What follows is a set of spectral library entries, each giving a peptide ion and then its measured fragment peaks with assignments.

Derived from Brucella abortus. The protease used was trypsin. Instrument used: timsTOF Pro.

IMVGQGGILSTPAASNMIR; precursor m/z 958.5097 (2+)
- 203.122 | 260
- 245.136 | 198 b2
- 273.120 | 181 int ASN
- 285.154 | 232 int VGQ
- 344.202 | 202 b3
- 413.216 | 228
- 416.199 | 207 int MVGQ
- 473.235 | 2590
- 490.191 | 185
- 501.283 | 181
- 512.282 | 262
- 533.294 | 262 y4
- 556.273 | 239
- 571.325 | 275
- 574.285 | 1204
- 575.268 | 243
- 586.307 | 411 b6
- 588.311 | 523
- 620.311 | 340
- 620.326 | 308 y5
- 621.234 | 247
- 625.313 | 303 b7-H2O
- 638.261 | 368
- 643.323 | 979 b7
- 676.241 | 176
- 691.348 | 495 y6
- 709.332 | 196
- 720.344 | 553
- 728.415 | 284 a8
- 737.332 | 600
- 756.410 | 875 b8
- 758.404 | 643 y15^2
- 786.407 | 778
- 808.378 | 1370
- 809.453 | 185
- 844.382 | 189
- 844.889 | 387
- 859.443 | 2021 y8
- 868.365 | 192
- 869.493 | 1216 b9
- 937.421 | 217
- 938.431 | 224
- 956.518 | 243 b10
- 960.543 | 192
- 961.488 | 421
- 1039.563 | 194 b11-H2O
- 1040.581 | 207
- 1047.522 | 1548 y10
- 1050.509 | 867
- 1058.581 | 284
- 1160.603 | 953 y11
- 1170.624 | 265
- 1182.539 | 204
- 1344.611 | 693
- 1472.673 | 252
- 1573.814 | 1129
- 1669.760 | 561
- 1671.882 | 1549 y17
- 1880.992 | 318
- 1897.994 | 1138
- 1899.856 | 834
- 1913.958 | 762
- 1916.006 | 10000 p
- 1917.882 | 1647
ID confidence: almost certain

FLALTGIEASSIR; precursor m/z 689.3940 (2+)
- 261.161 | 4871 b2
- 332.194 | 2820 b3
- 445.280 | 1324 b4
- 462.268 | 4829 y4
- 476.487 | 684
- 514.787 | 3376 y10-H2O^2
- 533.310 | 2734 y5
- 581.830 | 1538
- 628.288 | 1666
- 681.898 | 1880
- 775.440 | 4487 y7
- 832.451 | 8887 y8
- 916.516 | 2222 b9
- 933.502 | 10000 y9
- 972.467 | 1196
- 1006.542 | 1410
- 1047.586 | 812
- 1099.614 | 2522 y11-H2O
- 1120.793 | 812
ID confidence: almost certain

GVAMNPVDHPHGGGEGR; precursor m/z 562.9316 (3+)
- 225.082 | 568
- 297.156 | 456
- 310.643 | 463
- 312.155 | 732 int PVD
- 312.174 | 889
- 313.118 | 538
- 363.169 | 553
- 380.917 | 493
- 405.531 | 2123
- 409.173 | 635
- 418.191 | 576
- 422.226 | 680
- 424.529 | 568
- 432.193 | 1166
- 433.526 | 516
- 443.718 | 471
- 446.996 | 433
- 449.206 | 620
- 451.531 | 478
- 455.679 | 703
- 466.181 | 396
- 475.219 | 501 y5
- 487.648 | 688
- 490.565 | 546
- 490.881 | 456
- 502.165 | 620
- 509.723 | 441 y10^2
- 510.229 | 1263
- 510.882 | 538
- 511.577 | 815
- 513.915 | 448
- 514.568 | 591
- 526.578 | 688
- 529.762 | 620
- 531.922 | 561
- 532.247 | 441 y6
- 539.575 | 516
- 548.254 | 620
- 551.923 | 516
- 554.236 | 620
- 555.258 | 463
- 556.927 | 740 p-H2O^3
- 559.267 | 912 y11^2
- 598.782 | 1181 y12-H2O^2
- 607.788 | 10000 y12^2
- 610.307 | 433
- 623.767 | 456
- 657.294 | 949
- 669.320 | 418
- 694.302 | 486
- 697.326 | 643
- 730.332 | 1719 y14^2
- 740.993 | 591
- 757.839 | 576
- 765.842 | 3796 y15^2
- 766.350 | 5815 y8
- 766.385 | 620
- 779.390 | 478
- 886.469 | 396
- 903.416 | 3027 y9
- 1117.503 | 1263 y11
- 1216.555 | 1061
- 1328.607 | 7466 y13
- 1460.665 | 1487
ID confidence: almost certain